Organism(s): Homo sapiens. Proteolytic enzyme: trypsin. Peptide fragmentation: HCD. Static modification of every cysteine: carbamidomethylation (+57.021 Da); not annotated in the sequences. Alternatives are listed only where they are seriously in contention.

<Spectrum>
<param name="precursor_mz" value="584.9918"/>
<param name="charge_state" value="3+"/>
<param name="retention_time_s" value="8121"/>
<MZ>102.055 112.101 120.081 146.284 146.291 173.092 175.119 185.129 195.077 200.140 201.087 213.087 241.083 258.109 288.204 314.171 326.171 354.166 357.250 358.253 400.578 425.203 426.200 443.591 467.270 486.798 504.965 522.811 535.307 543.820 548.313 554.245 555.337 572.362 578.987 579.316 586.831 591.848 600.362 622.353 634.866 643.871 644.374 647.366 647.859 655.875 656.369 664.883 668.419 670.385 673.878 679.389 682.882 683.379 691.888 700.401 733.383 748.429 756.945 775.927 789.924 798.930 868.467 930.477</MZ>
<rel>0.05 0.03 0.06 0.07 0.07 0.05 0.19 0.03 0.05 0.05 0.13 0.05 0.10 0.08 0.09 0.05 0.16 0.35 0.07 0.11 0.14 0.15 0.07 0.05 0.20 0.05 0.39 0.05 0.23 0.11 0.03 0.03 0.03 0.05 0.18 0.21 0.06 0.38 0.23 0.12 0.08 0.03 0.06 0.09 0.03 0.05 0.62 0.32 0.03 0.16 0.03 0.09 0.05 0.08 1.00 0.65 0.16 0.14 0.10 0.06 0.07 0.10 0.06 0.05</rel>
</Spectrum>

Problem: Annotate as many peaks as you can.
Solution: 175.119 y1+ +R; 288.204 y2+ +L; 572.362 y4+ +QR; 486.798 y7++ +RMI; 543.820 y8++ +N; 600.362 y9++ +I; 664.883 y10++ +E; 700.401 y11++ +A; 467.270 y11+++; 756.945 y12++ +I; 504.965 y12+++; 241.083 b2+ +(pyro)-QE; 354.166 b3+ +I; 425.203 b4+ +A; 554.245 b5+ +E; 733.383 b12++; 789.924 b13++ +L; 555.337 y4-NH3+; 668.419 y5-NH3+; 535.307 y8-NH3++; 591.848 y9-NH3++; 655.875 y10-H2O++; 656.369 y10-NH3++; 691.888 y11-NH3++; 748.429 y12-NH3++; 213.087 a2+; 326.171 a3+; 578.987 parent-H2O+++; 579.316 parent-NH3+++; 173.092 internal-AE-CO; 185.129 internal-IA; 201.087 internal-AE; 314.171 internal-EIA; 102.055 immonium E

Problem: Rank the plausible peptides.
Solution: (pyro)-QEIAEINRMIQRLR (99%)